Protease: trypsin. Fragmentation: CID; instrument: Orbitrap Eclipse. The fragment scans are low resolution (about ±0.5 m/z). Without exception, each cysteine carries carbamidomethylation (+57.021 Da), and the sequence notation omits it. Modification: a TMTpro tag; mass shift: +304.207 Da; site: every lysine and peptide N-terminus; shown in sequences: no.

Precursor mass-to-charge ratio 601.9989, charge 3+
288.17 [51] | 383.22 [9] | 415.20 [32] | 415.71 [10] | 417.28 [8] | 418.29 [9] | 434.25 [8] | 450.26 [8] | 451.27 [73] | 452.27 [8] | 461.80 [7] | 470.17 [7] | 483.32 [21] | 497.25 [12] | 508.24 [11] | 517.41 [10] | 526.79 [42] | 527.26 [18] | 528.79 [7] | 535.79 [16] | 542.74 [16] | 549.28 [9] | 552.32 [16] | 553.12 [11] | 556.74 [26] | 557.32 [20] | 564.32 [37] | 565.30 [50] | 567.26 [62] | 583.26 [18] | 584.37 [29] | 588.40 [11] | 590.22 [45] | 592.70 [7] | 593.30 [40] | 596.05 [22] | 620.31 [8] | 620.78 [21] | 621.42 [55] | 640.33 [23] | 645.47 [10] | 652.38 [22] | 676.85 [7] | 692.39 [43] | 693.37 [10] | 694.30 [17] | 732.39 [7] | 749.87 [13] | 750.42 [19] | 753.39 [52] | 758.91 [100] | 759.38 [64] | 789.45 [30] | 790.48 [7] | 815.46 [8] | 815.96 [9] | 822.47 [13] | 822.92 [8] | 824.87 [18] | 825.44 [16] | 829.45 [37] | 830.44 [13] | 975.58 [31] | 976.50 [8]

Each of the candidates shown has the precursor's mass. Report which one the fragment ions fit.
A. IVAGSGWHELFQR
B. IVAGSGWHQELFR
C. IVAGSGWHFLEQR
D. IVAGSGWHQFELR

D
Matching b and y ions: 16 for A, 16 for B, 14 for C and 19 for D.

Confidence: 99%
Assigned peaks: 288.17 = y2, 417.28 = y3, 564.32 = y4, 692.39 = y5, 829.45 = y6, 415.20 = y6^2, 508.24 = y7^2, 418.29 = b1, 517.41 = b2, 588.40 = b3, 645.47 = b4, 732.39 = b5, 789.45 = b6, 975.58 = b7, 556.74 = b8^2, 620.78 = b9^2, 758.91 = b11^2, 815.46 = b12^2, 749.87 = b11-H2O^2, 694.30 = b10^2 or y12^2, 596.05 = p-H2O^3, 693.37 = y5 M+1, 790.48 = b6 M+1, 830.44 = y6 M+1, 976.50 = b7 M+1